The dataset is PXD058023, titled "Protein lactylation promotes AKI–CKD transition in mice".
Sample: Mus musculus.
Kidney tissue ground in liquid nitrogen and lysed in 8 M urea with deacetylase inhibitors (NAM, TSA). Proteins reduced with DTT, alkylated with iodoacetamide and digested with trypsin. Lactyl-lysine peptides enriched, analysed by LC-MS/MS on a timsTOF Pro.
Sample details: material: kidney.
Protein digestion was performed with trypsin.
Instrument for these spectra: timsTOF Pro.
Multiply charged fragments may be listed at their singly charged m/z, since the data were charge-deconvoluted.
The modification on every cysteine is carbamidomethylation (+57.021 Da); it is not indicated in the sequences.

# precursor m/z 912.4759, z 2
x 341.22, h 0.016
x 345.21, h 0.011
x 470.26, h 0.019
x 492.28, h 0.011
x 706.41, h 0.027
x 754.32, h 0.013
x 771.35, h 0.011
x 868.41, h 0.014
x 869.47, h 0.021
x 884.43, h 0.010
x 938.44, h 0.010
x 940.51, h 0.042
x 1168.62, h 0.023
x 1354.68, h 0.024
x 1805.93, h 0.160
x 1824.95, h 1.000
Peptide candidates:
* QVLEGEDIAYK[hydroxyisobutyryl]FTPK (probable)
Modifications: hydroxyisobutyrylation on K11
Calculated monoisotopic mass: 1822.9353 Da
Precursor mass error: +1.1 ppm
Share of listed intensity explained: 17%
Protein: Lamin-B2 (Lmnb2, P21619)
Residues: 482-496
Organism: Mus musculus
Observed mass: 1822.937 Da
Labelled peaks:
* 345.21 = y3
* 492.28 = y4
* 706.41 = y5
* 869.47 = y6
* 940.51 = y7
* 1168.62 = y9
* 1354.68 = y11
* 341.22 = b3
* 470.26 = b4
* 771.35 = b7
* 884.43 = b8
* 754.32 = b7-NH3
* 938.44 = b9-NH3